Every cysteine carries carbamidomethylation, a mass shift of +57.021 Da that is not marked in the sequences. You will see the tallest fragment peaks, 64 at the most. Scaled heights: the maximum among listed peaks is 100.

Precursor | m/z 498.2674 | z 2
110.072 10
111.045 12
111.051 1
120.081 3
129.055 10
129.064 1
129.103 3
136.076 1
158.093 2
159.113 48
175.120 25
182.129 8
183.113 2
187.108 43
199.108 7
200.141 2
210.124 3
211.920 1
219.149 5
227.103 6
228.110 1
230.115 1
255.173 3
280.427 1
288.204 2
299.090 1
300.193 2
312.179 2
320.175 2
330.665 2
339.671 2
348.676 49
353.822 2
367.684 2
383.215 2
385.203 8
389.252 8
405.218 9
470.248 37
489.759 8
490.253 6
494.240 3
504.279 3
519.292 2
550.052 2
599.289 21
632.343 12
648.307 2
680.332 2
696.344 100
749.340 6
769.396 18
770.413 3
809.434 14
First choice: SVLPESAHR, almost certain
Modified residues: none
Mass error: +0.7 ppm
Intensity explained: 73%
Bonds covered: 7 of 8
Protein match: BPI fold-containing family B member 1 (BPIFB1, Q8TDL5)
Residues: 308-316
Neutral mass: 994.520 Da
Identified fragments: 175.120 y1 | 312.179 y2 | 383.215 y3 | 470.248 y4 | 599.289 y5 | 696.344 y6 | 348.676 y6^2 | 809.434 y7 | 405.218 y7^2 | 187.108 b2 | 300.193 b3 | 158.093 y1-NH3 | 339.671 y6-H2O^2 | 159.113 a2 | 489.759 prec-NH3^2 | 199.108 int. PE-CO | 227.103 int. PE | 110.072 Imm-H

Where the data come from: The sample material stems from Homo sapiens. Fragmentation used: HCD.